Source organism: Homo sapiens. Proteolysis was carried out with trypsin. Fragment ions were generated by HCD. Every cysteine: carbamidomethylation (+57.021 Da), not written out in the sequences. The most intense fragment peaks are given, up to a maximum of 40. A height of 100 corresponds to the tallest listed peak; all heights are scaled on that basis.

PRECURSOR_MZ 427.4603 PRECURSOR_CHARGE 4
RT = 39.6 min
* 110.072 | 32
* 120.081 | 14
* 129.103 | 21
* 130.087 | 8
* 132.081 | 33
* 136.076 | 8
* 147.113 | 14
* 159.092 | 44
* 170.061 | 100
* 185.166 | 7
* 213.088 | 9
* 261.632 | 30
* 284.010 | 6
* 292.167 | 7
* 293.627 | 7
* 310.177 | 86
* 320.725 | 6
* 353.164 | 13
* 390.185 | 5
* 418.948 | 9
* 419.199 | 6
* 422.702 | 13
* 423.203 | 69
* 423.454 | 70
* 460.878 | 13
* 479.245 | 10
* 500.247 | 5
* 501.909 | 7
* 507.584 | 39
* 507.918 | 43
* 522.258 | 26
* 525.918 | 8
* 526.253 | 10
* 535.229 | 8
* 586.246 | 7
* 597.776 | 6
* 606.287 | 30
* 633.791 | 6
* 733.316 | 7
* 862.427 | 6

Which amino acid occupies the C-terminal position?
Lysine, written K.

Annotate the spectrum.
m/z 110.07: Imm-H
m/z 120.08: Imm-F
m/z 129.10: y(1)-H2O+
m/z 130.09: y(1)-NH3+
m/z 136.08: Imm-Y
m/z 147.11: y(1)+
m/z 159.09: Imm-W
m/z 213.09: internal PD
m/z 261.63: y(4)++
m/z 292.17: y(2)-H2O+
m/z 293.63: b(4)-NH3++
m/z 310.18: y(2)+
m/z 422.70: y(7)++
m/z 423.20: precursor-NH3++++
m/z 423.45: precursor-NH3++++ isotope
m/z 479.25: y(8)++
m/z 507.58: y(12)+++
m/z 507.92: y(12)+++ isotope
m/z 522.26: y(4)+
m/z 586.25: b(4)-NH3+
m/z 733.32: b(5)-NH3+

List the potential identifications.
{"WMREFIANHPDYK": "very high, 99%"}

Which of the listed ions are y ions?
y1, y2, y4, y7, y8 and y12.

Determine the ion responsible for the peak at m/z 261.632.
Peak at m/z 261.632, assigned y(4)++: the last 4 residues (PDYK), charge 2+.